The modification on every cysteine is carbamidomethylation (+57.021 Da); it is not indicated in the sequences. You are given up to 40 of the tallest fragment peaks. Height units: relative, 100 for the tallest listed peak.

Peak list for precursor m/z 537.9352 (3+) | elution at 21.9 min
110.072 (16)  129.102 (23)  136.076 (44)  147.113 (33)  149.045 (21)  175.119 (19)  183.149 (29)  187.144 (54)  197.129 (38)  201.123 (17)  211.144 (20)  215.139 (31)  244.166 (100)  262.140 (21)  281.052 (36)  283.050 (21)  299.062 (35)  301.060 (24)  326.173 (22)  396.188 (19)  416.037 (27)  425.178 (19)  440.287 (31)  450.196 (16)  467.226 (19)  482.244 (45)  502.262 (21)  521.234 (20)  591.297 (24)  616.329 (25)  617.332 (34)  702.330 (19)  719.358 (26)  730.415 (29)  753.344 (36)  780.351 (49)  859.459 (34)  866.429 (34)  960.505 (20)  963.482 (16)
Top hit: KTGSQYDIQDTIDK
Est. probability: 90%
PTMs: none
Elemental formula: C68H110N18O27
Calculated monoisotopic mass: 1610.7788 Da
Share of listed intensity explained: 22%
Bond coverage: 6 of 13
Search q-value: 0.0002
Taxon: Bos taurus
Stretches of unproven order: K1-Q5, Y6-D7, D10-I12
Peak identities:
780.351: b7+
136.076: immonium Y
147.113: y1+
719.358: y6+
591.297: y5+
129.102: y1-H2O+
262.140: y2+
502.262: b5+
702.330: y6-NH3+

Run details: Species of origin: Bos taurus. Experimental condition: strain: Holstein; material: rumen epithelium. Enzyme used for proteolysis: trypsin. Run on Q Exactive HF, fragmented with HCD.